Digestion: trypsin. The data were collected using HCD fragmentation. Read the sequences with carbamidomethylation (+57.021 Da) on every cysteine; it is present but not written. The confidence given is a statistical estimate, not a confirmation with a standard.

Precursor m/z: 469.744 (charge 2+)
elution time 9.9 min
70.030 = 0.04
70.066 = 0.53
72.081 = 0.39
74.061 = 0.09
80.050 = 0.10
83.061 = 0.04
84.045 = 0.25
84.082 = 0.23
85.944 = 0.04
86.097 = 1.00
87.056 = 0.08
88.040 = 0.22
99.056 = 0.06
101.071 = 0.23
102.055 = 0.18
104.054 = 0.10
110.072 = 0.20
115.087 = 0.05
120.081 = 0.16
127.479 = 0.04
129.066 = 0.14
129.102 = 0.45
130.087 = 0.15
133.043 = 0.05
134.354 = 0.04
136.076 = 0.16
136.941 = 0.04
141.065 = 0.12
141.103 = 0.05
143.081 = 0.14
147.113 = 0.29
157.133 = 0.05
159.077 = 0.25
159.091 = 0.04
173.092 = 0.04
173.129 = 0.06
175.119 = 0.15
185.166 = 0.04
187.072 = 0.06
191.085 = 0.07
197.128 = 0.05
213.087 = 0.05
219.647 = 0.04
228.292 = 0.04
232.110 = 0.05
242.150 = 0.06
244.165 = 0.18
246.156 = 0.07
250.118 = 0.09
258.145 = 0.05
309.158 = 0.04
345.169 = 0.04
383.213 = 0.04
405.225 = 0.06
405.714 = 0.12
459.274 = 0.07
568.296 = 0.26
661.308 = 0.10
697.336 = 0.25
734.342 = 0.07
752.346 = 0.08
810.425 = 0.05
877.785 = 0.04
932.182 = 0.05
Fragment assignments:
- 175.119: y1 +R
- 246.156: y2 +A
- 383.213: y3 +H
- 568.296: y5 +GQ
- 697.336: y6 +E
- 810.425: y7 +L
- 405.714: y7(2+)
- 129.066: b2 +GA
- 242.150: b3 +L
- 101.071: a2
- 84.045: imm. E-H2O
- 86.097: imm. L/I
- 102.055: imm. E
- 110.072: imm. H
Proposed peptide: GALEGQHAR, almost certain
Modified residues: none
Calculated mass: 937.4730 Da
Intensity explained: 36%
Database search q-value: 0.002
Neutral mass: 937.473 Da
Order not fixed by the main ion series: G1-A2, G5-Q6